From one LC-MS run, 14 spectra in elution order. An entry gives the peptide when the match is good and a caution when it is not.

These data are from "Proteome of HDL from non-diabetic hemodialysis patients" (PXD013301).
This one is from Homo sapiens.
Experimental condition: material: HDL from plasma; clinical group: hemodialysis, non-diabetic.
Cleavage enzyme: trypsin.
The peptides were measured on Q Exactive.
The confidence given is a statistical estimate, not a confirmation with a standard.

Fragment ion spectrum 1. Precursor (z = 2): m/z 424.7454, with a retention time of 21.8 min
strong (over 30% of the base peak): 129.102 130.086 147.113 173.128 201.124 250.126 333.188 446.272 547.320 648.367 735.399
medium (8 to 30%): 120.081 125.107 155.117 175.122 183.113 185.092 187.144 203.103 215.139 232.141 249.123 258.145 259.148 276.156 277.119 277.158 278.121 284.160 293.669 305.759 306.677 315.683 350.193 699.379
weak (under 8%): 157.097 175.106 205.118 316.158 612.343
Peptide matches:
1. LSTTITGR, 0.99
Mods: none
Explained intensity: 57%
Bonds covered: 7 of 7
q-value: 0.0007
Observed mass: 847.476 Da
Peak identities:
m/z 173.128: a(2)
m/z 175.106: internal TT-CO
m/z 175.122: y(1)
m/z 183.113: b(2)-H2O
m/z 185.092: internal TT-H2O
m/z 187.144: internal TI-CO
m/z 201.124: b(2)
m/z 203.103: internal TT
m/z 215.139: internal TI
m/z 232.141: y(2)
m/z 284.160: b(3)-H2O
m/z 315.683: y(6)-H2O++
m/z 316.158: y(3)-NH3
m/z 333.188: y(3)
m/z 446.272: y(4)
m/z 547.320: y(5)
m/z 648.367: y(6)
m/z 735.399: y(7)

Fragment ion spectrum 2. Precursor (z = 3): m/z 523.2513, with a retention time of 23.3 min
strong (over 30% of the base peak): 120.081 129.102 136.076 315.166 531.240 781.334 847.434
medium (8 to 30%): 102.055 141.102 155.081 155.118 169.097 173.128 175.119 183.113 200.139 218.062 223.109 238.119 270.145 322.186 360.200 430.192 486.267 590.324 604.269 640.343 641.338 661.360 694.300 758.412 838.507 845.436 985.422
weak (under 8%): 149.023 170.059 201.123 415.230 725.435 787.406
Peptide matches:
1. KTGQAPGFSYTDAN[Ammonia-loss]K, 0.75
Observed mass: 1566.732 Da
Peak identities:
m/z 120.081: imm. F
m/z 129.102: y(1)-H2O
m/z 136.076: imm. Y
m/z 141.102: internal AP-CO
m/z 155.081: internal PG
m/z 169.097: internal AP
m/z 270.145: b(3)-NH3
m/z 315.166: y(3)
m/z 415.230: b(4)
m/z 430.192: y(4)
m/z 486.267: b(5)
m/z 531.240: y(5)
m/z 640.343: b(7)
m/z 694.300: y(6)
m/z 781.334: y(7)
m/z 787.406: b(8)
m/z 985.422: y(9)

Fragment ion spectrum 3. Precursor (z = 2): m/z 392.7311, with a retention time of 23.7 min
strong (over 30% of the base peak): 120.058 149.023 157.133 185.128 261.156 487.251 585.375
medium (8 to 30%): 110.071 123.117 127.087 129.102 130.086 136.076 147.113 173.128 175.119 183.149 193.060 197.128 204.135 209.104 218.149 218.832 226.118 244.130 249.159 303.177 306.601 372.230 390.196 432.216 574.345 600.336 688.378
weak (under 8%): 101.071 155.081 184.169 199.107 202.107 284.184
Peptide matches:
1. LAIPE[Carbamidomethyl]GK, 0.70
Observed mass: 783.448 Da
Peak identities:
m/z 129.102: y(1)-H2O
m/z 130.086: y(1)-NH3
m/z 147.113: y(1)
m/z 157.133: a(2)
m/z 185.128: b(2)
m/z 204.135: y(2)
m/z 244.130: y(4)++
m/z 390.196: y(3)
m/z 487.251: y(4)
m/z 600.336: y(5)

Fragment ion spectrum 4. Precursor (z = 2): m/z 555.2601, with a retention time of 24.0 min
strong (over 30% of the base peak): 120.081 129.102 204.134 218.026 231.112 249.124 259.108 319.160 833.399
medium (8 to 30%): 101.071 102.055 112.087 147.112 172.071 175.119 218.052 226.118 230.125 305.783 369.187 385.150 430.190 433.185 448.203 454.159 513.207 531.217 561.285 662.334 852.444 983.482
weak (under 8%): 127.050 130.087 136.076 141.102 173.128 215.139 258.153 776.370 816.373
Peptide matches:
1. EFGNTLED[Carbamidomethyl]K, 0.70
Observed mass: 1108.506 Da
Peak identities:
m/z 102.055: a(1)
m/z 120.081: imm. F
m/z 129.102: y(1)-H2O
m/z 130.087: y(1)-NH3
m/z 147.112: y(1)
m/z 172.071: internal GN
m/z 215.139: internal TL
m/z 249.124: a(2)
m/z 259.108: b(2)-H2O
m/z 319.160: y(2)
m/z 430.190: y(3)-H2O
m/z 448.203: y(3)
m/z 531.217: b(5)-H2O
m/z 561.285: y(4)
m/z 662.334: y(5)
m/z 776.370: y(6)
m/z 816.373: y(7)-NH3
m/z 833.399: y(7)

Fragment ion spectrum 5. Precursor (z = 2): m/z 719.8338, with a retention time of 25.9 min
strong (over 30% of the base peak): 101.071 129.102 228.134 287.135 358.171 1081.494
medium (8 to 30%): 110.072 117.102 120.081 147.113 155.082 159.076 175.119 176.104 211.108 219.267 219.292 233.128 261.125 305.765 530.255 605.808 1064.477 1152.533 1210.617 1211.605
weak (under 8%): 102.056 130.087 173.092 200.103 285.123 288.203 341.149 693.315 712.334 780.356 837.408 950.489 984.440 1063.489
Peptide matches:
1. TGQAPGFSYTD[Dehydrated]ANK, 0.50
2. TGQAPGFSYT[Dehydrated]DANK, 0.40
Too few site-determining ions to place the modification firmly.
Observed mass: 1437.653 Da
Peak identities under the best match:
m/z 101.071: imm. Q
m/z 120.081: imm. F
m/z 129.102: y(1)-H2O
m/z 130.087: y(1)-NH3
m/z 147.113: y(1)
m/z 155.082: internal PG
m/z 159.076: b(2)
m/z 200.103: internal QA
m/z 287.135: b(3)
m/z 341.149: b(4)-NH3
m/z 358.171: b(4)
m/z 530.255: y(5)
m/z 693.315: y(6)
m/z 780.356: y(7)
m/z 984.440: y(9)
m/z 1063.489: y(10)-H2O
m/z 1064.477: y(10)-NH3
m/z 1081.494: y(10)
m/z 1152.533: y(11)

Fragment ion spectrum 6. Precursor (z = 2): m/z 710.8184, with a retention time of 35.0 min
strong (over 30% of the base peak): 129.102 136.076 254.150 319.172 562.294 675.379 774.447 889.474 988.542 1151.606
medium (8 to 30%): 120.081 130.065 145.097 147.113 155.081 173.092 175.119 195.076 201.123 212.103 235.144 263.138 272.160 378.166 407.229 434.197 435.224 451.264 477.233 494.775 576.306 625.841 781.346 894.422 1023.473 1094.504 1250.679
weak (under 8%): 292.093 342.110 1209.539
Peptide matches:
1. NPDAEIRPWC[Carbamidomethyl]Y, 0.90
Mods: carbamidomethylation on C10
Explained intensity: 11%
Bonds covered: 6 of 10
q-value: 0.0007
Observed mass: 1419.622 Da
Peak identities:
m/z 136.076: imm. Y
m/z 195.076: b(2)-NH3
m/z 212.103: b(2)
m/z 342.110: y(2)
m/z 781.346: y(5)
m/z 894.422: y(6)
m/z 1023.473: y(7)
m/z 1094.504: y(8)
m/z 1209.539: y(9)

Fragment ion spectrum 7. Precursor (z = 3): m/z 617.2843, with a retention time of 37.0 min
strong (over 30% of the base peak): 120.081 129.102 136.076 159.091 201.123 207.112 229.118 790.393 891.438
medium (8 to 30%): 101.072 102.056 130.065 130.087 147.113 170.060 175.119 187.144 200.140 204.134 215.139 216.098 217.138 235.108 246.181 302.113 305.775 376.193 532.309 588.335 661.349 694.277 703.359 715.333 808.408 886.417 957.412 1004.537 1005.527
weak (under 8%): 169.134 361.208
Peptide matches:
1. AYWDIMISNHQN[Deamidated]SNR, 0.15
2. AYWDIMISN[Deamidated]HQNSNR, 0.15
Too few site-determining ions to place the modification firmly.
Observed mass: 1848.831 Da
Peak identities under the best match:
m/z 101.072: imm. Q
m/z 136.076: imm. Y
m/z 159.091: imm. W
m/z 175.119: y(1)
m/z 207.112: a(2)
m/z 235.108: b(2)
m/z 376.193: y(3)
m/z 715.333: y(12)++
m/z 957.412: y(8)

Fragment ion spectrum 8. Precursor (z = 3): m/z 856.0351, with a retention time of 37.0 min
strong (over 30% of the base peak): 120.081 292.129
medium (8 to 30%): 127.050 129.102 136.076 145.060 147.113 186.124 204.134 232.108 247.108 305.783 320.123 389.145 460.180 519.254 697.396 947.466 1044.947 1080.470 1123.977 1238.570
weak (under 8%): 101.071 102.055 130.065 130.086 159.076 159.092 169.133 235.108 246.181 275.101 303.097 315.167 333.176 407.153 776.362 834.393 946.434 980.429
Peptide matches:
1. [Carbamidomethyl]-DFSAEYEEDGKYEGLQEWEGK, 0.55
2. D[Carbamidomethyl]FSAEYEEDGKYEGLQEWEGK, 0.15
Too few site-determining ions to place the modification firmly.
Observed mass: 2565.083 Da
Peak identities under the best match:
m/z 101.071: imm. Q
m/z 102.055: imm. E
m/z 120.081: imm. F
m/z 129.102: y(1)-H2O
m/z 130.086: y(1)-NH3
m/z 136.076: imm. Y
m/z 145.060: a(1)
m/z 147.113: y(1)
m/z 159.076: internal SA
m/z 159.092: imm. W
m/z 186.124: y(2)-H2O
m/z 204.134: y(2)
m/z 235.108: internal FS
m/z 292.129: a(2)
m/z 315.167: y(3)-H2O
m/z 320.123: b(2)
m/z 333.176: y(3)
m/z 389.145: b(3)-H2O
m/z 407.153: b(3)
m/z 460.180: b(4)-H2O
m/z 519.254: y(4)
m/z 776.362: y(6)
m/z 834.393: y(14)++
m/z 980.429: y(16)++
m/z 1044.947: y(17)++
m/z 1080.470: y(18)++
m/z 1123.977: y(19)++
m/z 1238.570: y(10)

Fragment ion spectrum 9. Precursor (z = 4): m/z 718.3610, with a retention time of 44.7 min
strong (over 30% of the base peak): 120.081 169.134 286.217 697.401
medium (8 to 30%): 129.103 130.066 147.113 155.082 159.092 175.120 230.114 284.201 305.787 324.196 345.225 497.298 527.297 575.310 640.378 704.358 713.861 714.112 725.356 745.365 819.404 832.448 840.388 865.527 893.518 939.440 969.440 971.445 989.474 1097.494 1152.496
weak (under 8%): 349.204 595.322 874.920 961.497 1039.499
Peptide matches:
1. LREQLGPVTQEFWDN[Ammonia-loss]LEKETEGLR, 0.25
2. LREQLGPVTQ[Ammonia-loss]EFWDNLEKETEGLR, 0.10
Too few site-determining ions to place the modification firmly.
Observed mass: 2869.415 Da
Peak identities under the best match:
m/z 120.081: imm. F
m/z 155.082: internal GP
m/z 159.092: imm. W
m/z 175.120: y(1)
m/z 230.114: internal TQ
m/z 345.225: y(3)
m/z 349.204: b(6)++
m/z 527.297: b(4)
m/z 575.310: y(5)
m/z 640.378: b(5)
m/z 697.401: b(6)
m/z 704.358: y(6)
m/z 713.861: prec-H2O++++
m/z 714.112: prec-NH3++++
m/z 725.356: y(18)+++
m/z 832.448: y(7)
m/z 865.527: a(8)
m/z 874.920: y(14)++
m/z 893.518: b(8)
m/z 961.497: y(8)
m/z 989.474: y(16)++

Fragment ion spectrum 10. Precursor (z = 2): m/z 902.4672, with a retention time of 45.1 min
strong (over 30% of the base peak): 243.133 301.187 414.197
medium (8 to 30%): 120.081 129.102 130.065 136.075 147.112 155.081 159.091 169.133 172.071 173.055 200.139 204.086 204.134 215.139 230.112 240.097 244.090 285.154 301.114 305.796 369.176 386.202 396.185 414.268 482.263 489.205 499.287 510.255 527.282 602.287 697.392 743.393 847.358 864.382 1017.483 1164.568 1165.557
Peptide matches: unidentified
Observed mass: 1802.920 Da

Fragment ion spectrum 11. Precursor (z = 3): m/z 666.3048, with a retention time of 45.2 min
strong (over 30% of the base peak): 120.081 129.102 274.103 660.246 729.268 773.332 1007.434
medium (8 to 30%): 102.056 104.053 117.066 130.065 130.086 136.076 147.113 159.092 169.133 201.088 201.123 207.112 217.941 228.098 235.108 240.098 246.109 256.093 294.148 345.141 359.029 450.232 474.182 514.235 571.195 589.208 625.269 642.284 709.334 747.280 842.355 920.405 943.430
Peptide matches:
1. ASEAEDASLLSFMQGYM[Oxidation]K via the M+3 peak, 0.90
Mods: oxidation on M17
Explained intensity: 53%
Bonds covered: 6 of 17
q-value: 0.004
Observed mass: 1995.893 Da (M+3 peak)
Peak identities:
m/z 102.056: imm. E
m/z 104.053: imm. M
m/z 120.081: imm. F
m/z 129.102: y(1)-H2O
m/z 130.086: y(1)-NH3
m/z 136.076: imm. Y
m/z 147.113: y(1)
m/z 256.093: internal DAS-H2O
m/z 274.103: internal DAS
m/z 294.148: y(2)
m/z 450.232: y(4)-CH4SO
m/z 514.235: y(4)
m/z 625.269: y(5)-NH3
m/z 709.334: y(6)-CH4SO
m/z 773.332: y(6)
m/z 920.405: y(7)
m/z 943.430: y(8)-CH4SO
m/z 1007.434: y(8)

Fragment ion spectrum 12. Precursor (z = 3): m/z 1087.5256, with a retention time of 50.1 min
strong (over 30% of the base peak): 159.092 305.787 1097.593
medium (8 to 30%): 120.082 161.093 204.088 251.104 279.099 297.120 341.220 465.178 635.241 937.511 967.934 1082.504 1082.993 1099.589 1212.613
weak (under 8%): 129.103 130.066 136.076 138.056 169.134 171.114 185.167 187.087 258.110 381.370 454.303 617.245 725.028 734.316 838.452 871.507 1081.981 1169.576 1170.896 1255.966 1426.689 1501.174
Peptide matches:
1. DYWSTVKDKFSEFWDLDPEVRPTSAVAA via the M+1 peak, 0.90
Mods: none
Explained intensity: 58%
Bonds covered: 7 of 27
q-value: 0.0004
Observed mass: 3259.555 Da (M+1 peak)
Peak identities:
m/z 120.082: imm. F
m/z 136.076: imm. Y
m/z 159.092: imm. W
m/z 161.093: y(2)
m/z 171.114: internal AV
m/z 251.104: a(2)
m/z 279.099: b(2)
m/z 465.178: b(3)
m/z 635.241: b(5)-H2O
m/z 734.316: b(6)-H2O
m/z 871.507: y(9)
m/z 967.934: b(15)++
m/z 1081.981: b(17)++
m/z 1097.593: y(11)
m/z 1212.613: y(12)

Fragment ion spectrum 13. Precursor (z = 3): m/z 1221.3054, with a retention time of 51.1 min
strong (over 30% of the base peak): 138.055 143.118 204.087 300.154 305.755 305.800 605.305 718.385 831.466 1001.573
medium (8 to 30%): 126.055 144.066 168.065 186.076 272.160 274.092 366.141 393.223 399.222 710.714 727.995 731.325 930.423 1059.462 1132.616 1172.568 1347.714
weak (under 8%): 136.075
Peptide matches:
1. [Carbamidomethyl]-LEVANM[Oxidation]QAELVAKPSVSVEFVTNMGIIIPDFAR, 0.35
2. LE[Carbamidomethyl]VANM[Oxidation]QAELVAKPSVSVEFVTNMGIIIPDFAR, 0.05
Too few site-determining ions to place the modification firmly.
Observed mass: 3660.894 Da
Peak identities under the best match:
m/z 143.118: a(1)
m/z 272.160: a(2)
m/z 300.154: b(2)
m/z 393.223: y(3)
m/z 399.222: b(3)
m/z 605.305: y(5)
m/z 718.385: y(6)
m/z 731.325: b(6)
m/z 831.466: y(7)
m/z 930.423: b(8)
m/z 1001.573: y(9)
m/z 1059.462: b(9)
m/z 1132.616: y(10)
m/z 1172.568: b(10)
m/z 1347.714: y(12)

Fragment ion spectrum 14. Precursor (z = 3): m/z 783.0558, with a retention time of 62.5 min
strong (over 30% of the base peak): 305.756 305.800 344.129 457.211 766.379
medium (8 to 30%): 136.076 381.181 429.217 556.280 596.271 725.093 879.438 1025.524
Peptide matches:
1. C[Pyro-carbamidomethyl]SLLVLENELNAELGLSGASM[Oxidation]K, 0.40
Observed mass: 2346.146 Da
Peak identities:
m/z 344.129: b(3)
m/z 381.181: y(3)
m/z 429.217: a(4)
m/z 457.211: b(4)
m/z 556.280: b(5)
m/z 596.271: y(6)
m/z 766.379: y(8)